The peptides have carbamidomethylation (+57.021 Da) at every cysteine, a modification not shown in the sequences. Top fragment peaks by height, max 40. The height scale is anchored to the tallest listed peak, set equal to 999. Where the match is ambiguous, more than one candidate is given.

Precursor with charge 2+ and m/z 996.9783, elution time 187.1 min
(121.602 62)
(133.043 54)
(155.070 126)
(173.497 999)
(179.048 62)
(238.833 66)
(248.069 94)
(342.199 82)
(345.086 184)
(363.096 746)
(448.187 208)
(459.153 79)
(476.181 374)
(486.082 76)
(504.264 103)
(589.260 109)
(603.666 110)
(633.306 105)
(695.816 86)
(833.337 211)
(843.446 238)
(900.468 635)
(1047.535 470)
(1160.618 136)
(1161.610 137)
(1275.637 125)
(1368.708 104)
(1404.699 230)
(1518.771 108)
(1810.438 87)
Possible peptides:
  CSDLLEDIFGPLEEEVK | firm, 99%
Calculated monoisotopic mass: 1991.9398 Da; Mass error: +1.1 ppm; Intensity explained: 66%; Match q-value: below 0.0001; Protein's organism: Mus musculus; Precursor neutral mass: 1991.942 Da; Residues the ladder does not order: C1-S2, P11-L12, E14-K17
Marked peaks:
y4 504.264
y5 633.306
y7 843.446
y8 900.468
y9 1047.535
y10 1160.618
y11 1275.637
y12 1404.699
b2 248.069
b3 363.096
b4 476.181
b5 589.260
b7 833.337
b3-H2O 345.086
a1 133.043
a4 448.187
int DLL 342.199

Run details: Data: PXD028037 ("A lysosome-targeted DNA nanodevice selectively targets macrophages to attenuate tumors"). The sample is from Mus musculus. The peptides result from digestion with trypsin. The peptide ions were fragmented by HCD; the mass spectrometer was Orbitrap Fusion Lumos.